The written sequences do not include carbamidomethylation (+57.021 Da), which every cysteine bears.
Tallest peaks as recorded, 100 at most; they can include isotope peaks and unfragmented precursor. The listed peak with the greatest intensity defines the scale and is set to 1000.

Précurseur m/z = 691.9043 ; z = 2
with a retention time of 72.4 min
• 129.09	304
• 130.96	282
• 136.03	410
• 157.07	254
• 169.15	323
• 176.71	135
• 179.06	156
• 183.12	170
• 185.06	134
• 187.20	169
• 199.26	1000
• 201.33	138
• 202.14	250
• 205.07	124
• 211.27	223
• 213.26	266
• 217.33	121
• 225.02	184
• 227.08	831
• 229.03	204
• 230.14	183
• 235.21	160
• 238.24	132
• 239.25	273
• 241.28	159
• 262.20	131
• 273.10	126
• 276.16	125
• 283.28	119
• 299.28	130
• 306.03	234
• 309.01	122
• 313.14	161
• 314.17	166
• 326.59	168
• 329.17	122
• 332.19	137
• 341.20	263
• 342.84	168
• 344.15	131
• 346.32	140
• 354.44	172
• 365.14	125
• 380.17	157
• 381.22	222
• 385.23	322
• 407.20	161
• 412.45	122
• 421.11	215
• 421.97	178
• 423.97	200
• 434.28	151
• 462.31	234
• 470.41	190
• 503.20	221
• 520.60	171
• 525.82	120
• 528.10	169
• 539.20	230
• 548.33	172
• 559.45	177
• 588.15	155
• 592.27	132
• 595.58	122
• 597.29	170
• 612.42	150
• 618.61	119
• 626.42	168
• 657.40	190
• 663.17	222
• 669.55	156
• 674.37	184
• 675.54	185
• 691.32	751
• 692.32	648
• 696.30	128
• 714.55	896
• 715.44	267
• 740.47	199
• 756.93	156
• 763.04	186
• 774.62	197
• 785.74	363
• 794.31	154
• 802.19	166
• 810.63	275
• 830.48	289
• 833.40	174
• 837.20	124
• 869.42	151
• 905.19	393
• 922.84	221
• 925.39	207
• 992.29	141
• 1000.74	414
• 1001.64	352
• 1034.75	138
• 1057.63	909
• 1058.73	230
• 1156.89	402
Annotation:
  199.26 a(2)
  227.08 b(2)
  412.45 a(5)
  669.55 b(8)
  714.55 y(6)
  715.44 y(6) iso1
  785.74 y(7)
  1000.74 y(10)
  1057.63 y(11)
  1058.73 y(11) iso1
  1156.89 y(12)
Candidate sequences:
1) LIVGGSAAPESLIR - 0.90
PTMs: none
Formula: C61H107N17O19
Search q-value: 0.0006
From protein: Medium-chain fatty acid--CoA ligase (DR_2507, Q9RRI3)
Position in protein: 335-348
Organism: Deinococcus radiodurans
Observed mass: 1381.794 Da

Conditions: The peptides come from proteins digested with trypsin. For these spectra the fragmentation method was HCD. MS2 resolution: low (0.5 m/z tolerance).